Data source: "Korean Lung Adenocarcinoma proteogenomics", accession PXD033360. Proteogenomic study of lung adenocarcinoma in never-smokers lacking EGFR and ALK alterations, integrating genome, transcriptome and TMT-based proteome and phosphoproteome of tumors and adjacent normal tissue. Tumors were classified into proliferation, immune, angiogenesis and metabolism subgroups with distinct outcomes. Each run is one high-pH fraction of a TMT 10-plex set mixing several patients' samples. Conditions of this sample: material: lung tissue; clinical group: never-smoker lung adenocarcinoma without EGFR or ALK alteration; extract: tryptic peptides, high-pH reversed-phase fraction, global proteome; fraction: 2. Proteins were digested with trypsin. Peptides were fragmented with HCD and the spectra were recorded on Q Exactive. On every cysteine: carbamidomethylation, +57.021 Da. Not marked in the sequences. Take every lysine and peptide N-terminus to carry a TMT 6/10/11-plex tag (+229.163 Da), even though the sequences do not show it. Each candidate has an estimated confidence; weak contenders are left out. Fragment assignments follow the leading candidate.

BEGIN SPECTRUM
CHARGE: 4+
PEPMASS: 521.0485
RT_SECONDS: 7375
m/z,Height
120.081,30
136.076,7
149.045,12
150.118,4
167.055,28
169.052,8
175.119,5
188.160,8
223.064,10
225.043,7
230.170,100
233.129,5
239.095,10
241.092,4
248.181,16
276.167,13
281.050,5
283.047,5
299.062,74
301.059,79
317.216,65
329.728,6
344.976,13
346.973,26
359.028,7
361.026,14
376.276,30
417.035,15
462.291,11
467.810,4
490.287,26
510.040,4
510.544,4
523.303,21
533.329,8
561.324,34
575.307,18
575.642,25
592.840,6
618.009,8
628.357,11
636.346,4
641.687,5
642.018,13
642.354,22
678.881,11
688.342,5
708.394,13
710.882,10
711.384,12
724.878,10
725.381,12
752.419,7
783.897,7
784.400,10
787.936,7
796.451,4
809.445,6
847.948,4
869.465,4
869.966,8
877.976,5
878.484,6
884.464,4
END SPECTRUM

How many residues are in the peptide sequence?
13 residues long.

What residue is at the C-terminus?
Residue: lysine (K).

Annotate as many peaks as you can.
y(1) +K	376.28
y(3)(2+) +TR	317.22
y(6)(2+) +PWE	523.30
y(11)(2+)	796.45
y(12)(2+) +Y	877.98
b(2) +PY	490.29
b(3) +A	561.32
b(4) +F	708.39
b(5) +T	809.45
b(10)(2+)	724.88
y(7)-NH3(2+)	592.84
y(8)-NH3(2+)	628.36
y(9)-NH3(2+)	678.88
y(10)-NH3(2+)	752.42
y(11)-NH3(2+)	787.94
y(12)-NH3(2+)	869.47
a(2)	462.29
a(3)	533.33
F immonium	120.08
Y immonium	136.08
tag ion	230.17
b(10)(2+) isotope	725.38
y(12)-NH3(2+) isotope	869.97
y(12)(2+) isotope	878.48

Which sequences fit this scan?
{"PYAFTARPWETRK": "almost certain, 99%"}

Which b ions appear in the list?
b2, b3, b4, b5 and b10.

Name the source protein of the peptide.
NADH-ubiquinone oxidoreductase 75 kDa subunit, mitochondrial (NDUFS1, P28331), residues 235 to 247.

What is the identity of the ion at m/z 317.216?
m/z 317.216 is assigned as y(3)(2+), that is, the last 3 residues (TRK), charge 2+.